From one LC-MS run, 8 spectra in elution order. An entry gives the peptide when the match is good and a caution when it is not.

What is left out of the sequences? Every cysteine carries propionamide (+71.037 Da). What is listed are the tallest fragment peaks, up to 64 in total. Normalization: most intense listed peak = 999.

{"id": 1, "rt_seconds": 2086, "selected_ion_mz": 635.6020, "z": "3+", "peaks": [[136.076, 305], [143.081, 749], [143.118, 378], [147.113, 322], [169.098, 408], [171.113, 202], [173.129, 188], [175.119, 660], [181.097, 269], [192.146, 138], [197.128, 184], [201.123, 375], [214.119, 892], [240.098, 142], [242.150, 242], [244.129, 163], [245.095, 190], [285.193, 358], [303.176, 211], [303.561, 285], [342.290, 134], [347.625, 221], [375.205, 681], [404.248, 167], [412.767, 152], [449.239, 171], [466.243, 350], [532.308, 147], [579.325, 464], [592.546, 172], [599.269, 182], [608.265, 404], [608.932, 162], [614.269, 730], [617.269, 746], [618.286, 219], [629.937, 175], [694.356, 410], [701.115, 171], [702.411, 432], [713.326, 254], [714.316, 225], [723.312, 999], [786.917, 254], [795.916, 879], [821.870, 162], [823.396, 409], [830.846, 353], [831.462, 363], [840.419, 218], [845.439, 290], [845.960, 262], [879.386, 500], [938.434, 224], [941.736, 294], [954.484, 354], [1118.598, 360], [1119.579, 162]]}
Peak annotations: 175.119: y1 +R, 466.243: y3 +QY, 579.325: y4 +I, 694.356: y5 +D, 823.396: y6 +E, 938.434: y7 +D, 723.312: y12 2+, 879.386: y15 2+ +PSQ, 245.095: b2 +M[Oxidation]P, 714.316: y12-H2O 2+, 181.097: b2-CH4SO, 614.269: parent-CH4SO 3+, 136.076: Imm-Y
Call: M[Oxidation]PSQPDVSSDEDIQYR plus a sodium ion in place of a proton (+21.982 Da), site not determined - highly likely

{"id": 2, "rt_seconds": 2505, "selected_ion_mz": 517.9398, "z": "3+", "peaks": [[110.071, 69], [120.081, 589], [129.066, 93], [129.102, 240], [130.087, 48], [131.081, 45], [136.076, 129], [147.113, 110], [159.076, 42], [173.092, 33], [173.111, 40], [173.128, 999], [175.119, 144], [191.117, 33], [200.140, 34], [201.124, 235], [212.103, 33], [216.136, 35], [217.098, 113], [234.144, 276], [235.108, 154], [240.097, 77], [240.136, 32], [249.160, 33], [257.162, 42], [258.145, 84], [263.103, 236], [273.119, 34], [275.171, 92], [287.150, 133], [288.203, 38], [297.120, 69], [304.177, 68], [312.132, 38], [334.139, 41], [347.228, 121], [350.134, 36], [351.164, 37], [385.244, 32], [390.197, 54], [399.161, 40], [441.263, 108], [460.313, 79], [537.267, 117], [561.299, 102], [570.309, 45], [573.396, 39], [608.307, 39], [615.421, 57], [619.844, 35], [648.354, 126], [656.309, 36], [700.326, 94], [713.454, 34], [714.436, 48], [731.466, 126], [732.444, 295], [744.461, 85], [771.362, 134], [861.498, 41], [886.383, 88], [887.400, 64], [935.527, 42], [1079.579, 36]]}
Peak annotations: 147.113: y1 +K, 234.144: y2 +S, 347.228: y3 +I, 460.313: y4 +L, 573.396: y5 +L, 731.466: y7 +GT, 935.527: y9 +GM[Oxidation], 1079.579: y11 +GS, 201.124: b2 +SL, 258.145: b3 +G, 129.102: y1-H2O, 130.087: y1-NH3, 216.136: y2-H2O, 713.454: y7-H2O, 714.436: y7-NH3, 240.136: b3-H2O, 173.128: a2, 273.119: GGGT internal, 385.244: GTLL internal
Call: SLGGGTGSGM[Oxidation]GTLLISK - almost certain
Formula: C64H114N18O24S | Precursor mass error: +0.1 ppm | Cleavages seen: 10 of 16

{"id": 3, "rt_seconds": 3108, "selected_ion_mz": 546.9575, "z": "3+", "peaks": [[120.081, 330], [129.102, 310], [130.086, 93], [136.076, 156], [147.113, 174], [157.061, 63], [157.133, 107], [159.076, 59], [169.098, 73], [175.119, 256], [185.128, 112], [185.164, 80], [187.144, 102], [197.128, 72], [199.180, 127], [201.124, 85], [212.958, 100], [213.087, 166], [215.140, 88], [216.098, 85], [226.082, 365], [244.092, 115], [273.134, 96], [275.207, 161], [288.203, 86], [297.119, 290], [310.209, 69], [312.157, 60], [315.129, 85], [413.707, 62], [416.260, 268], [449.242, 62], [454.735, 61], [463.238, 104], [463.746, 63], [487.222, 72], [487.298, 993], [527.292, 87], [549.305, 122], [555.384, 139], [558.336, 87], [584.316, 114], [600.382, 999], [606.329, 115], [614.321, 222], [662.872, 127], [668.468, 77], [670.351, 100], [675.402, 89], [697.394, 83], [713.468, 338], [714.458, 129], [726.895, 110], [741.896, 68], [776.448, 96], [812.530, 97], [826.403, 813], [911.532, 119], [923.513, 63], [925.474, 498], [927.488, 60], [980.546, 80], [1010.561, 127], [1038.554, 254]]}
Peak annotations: 147.113: y1 +K, 275.207: y2 +K, 584.316: y5 +HGD, 697.394: y6 +I, 911.532: y8 +TL, 549.305: y9 2+ +W, 606.329: y10 2+ +N, 662.872: y11 2+ +I, 157.061: b2 +[Formyl]-GA, 244.092: b3 +S, 315.129: b4 +A, 129.102: y1-H2O, 130.086: y1-NH3, 226.082: b3-H2O, 297.119: b4-H2O, 216.098: a3
Call: [Formyl]-GASAINWTLIHGDKK - highly likely
Formula: C73H115N21O22 | Precursor mass error: -1.1 ppm | Cleavages seen: 10 of 14 | Species: Bos taurus

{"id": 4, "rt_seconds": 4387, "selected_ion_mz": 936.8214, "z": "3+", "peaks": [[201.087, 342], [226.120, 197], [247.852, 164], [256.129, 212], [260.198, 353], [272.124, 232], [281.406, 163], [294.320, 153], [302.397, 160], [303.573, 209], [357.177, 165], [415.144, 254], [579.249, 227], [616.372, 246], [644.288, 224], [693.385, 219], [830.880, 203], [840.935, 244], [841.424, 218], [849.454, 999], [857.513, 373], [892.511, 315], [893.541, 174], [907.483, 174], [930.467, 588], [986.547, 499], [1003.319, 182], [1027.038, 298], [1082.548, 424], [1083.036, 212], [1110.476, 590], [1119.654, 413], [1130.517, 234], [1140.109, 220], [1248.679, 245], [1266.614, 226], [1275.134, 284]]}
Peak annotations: 260.198: y2 +LK, 616.372: y5 +IQD, 857.513: y8 +AAV, 986.547: y9 +E, 907.483: y16 2+, 1140.109: y20 2+, 201.087: b2 +EA, 272.124: b3 +A, 930.467: parent-H2O 3+, 357.177: ELN internal
Call: EAAEQQVTHLTEELNKEAAVIQDLK picked at isotope +1 - highly likely
Formula: C120H199N33O44 | Cleavages seen: 8 of 24 | Species: Bos taurus

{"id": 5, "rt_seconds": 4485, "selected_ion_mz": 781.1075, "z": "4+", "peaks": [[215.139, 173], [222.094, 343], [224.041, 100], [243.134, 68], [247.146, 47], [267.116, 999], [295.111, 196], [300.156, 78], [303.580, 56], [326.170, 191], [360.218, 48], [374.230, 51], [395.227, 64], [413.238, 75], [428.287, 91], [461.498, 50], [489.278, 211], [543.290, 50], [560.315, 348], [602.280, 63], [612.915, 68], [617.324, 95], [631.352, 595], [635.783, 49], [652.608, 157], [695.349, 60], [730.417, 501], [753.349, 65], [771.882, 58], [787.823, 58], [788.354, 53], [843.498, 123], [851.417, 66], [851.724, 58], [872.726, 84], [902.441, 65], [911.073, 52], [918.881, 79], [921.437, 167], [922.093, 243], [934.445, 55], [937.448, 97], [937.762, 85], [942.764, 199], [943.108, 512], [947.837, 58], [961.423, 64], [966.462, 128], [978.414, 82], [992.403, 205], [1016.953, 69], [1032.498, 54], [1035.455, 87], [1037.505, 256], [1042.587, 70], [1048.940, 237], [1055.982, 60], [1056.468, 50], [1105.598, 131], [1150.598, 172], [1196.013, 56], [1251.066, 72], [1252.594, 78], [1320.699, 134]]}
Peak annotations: 489.278: y4, 560.315: y5 +A, 631.352: y6 +A, 730.417: y7 +V, 843.498: y8 +I, 1105.598: y10 +DF, 695.349: y12 2+ +HM[Oxidation], 1251.066: y21 2+, 872.726: y22 3+ +D, 942.764: y24 3+ +PI, 295.111: b2 +MY, 543.290: y5-NH3, 267.116: a2, 326.170: PID internal, 602.280: PIDFE internal
Call: MYPIDFEKDDDTNFHM[Oxidation]DFIVAASNLR picked at isotope +1 - highly likely
Formula: C138H202N34O45S2 | Cleavages seen: 10 of 25 | Species: Bos taurus

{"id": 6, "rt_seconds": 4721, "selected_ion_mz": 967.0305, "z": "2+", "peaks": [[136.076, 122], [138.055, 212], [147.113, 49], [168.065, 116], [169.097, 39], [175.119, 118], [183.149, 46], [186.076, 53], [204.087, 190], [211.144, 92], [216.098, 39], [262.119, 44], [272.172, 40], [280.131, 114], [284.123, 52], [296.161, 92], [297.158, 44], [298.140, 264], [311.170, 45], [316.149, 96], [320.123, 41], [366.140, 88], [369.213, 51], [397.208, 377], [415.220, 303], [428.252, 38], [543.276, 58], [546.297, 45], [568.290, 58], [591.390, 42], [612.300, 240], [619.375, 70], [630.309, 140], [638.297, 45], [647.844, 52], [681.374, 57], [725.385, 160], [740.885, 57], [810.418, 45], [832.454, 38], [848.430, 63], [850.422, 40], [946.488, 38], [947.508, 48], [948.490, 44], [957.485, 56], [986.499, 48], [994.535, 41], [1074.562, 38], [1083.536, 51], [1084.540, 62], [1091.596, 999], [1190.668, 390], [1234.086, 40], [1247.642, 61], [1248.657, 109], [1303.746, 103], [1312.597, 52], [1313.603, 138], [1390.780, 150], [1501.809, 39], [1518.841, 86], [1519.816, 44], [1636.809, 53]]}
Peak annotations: 175.119: y1 +R, 568.290: y5, 681.374: y6 +I, 810.418: y7 +E, 994.535: y9 +AL, 1091.596: y10 +P, 546.297: y10 2+, 1190.668: y11 +V, 1303.746: y12 +I, 1390.780: y13 +S, 1518.841: y14 +Q, 316.149: b3 +[Formyl]-ISS, 415.220: b4 +V, 543.276: b5 +Q, 630.309: b6 +S, 1074.562: y10-NH3, 1501.809: y14-NH3, 298.140: b3-H2O, 397.208: b4-H2O, 612.300: b6-H2O, 725.385: b7-H2O, 169.097: PA internal, 216.098: QS internal, 428.252: VQSI internal
Call: [Formyl]-ISSVQSIVPALEIANAHR - highly likely
Formula: C84H141N25O27 | Precursor mass error: +1.8 ppm | Cleavages seen: 11 of 17 | Species: Bos taurus

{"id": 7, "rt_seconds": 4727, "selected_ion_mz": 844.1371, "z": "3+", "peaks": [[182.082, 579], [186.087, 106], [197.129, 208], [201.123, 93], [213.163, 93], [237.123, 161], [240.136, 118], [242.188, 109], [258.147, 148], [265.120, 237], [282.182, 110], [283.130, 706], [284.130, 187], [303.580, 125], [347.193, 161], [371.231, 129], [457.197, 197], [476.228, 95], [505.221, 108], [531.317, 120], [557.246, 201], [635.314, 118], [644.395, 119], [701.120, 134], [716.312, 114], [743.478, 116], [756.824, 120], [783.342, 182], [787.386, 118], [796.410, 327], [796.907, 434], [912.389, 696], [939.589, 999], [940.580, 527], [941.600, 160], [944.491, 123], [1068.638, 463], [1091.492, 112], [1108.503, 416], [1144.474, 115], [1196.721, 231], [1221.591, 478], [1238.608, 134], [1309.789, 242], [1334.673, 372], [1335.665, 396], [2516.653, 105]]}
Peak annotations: 347.193: y3 +AEK, 531.317: y5 +AL, 644.395: y6 +L, 743.478: y7 +V, 939.589: y9 +PV, 1068.638: y10 +E, 1196.721: y11 +K, 1309.789: y12 +L, 557.246: b4, 783.342: b6 +PE, 912.389: b7 +E, 505.221: b8 2+ +P, 1108.503: b9 +V, 1221.591: b10 +L, 1334.673: b11 +L, 796.410: b13 2+ +KE, 258.147: y2-H2O, 1091.492: b9-NH3, 197.129: PV internal, 242.188: LK internal, 371.231: LKE internal, 796.907: b13 2+ isotope, 1335.665: b11 isotope
Call: [Formyl]-AWRDPEEPVLLKEPVVLALAEK - more likely than not

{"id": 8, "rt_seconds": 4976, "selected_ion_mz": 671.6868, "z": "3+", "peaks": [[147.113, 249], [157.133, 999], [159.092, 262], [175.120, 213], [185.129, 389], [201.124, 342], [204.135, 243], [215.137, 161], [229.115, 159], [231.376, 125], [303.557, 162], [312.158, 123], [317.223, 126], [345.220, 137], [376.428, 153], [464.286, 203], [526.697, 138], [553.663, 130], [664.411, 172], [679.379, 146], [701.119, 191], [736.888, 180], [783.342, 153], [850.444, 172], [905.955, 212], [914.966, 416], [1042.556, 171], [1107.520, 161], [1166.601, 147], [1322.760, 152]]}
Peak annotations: 147.113: y1 +K, 204.135: y2 +G, 317.223: y3 +L, 464.286: y4 +F, 664.411: y6 +SL, 1042.556: y9 +NLE[Cation:Na], 679.379: y12 2+ +TLT, 736.888: y13 2+ +D, 850.444: y15 2+ +NI, 914.966: y16 2+ +E, 185.129: b2 +AI, 905.955: y16-H2O 2+, 157.133: a2, 201.124: SL internal, 215.137: TL internal
Call: AIENIDTLTNLESLFLGK and a sodium ion in place of a proton (+21.982 Da), position not fixed by the fragments - highly likely
Species: Bos taurus

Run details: Organism(s): Bos taurus. Proteolysis: trypsin. Acquisition was done on Q Exactive HF.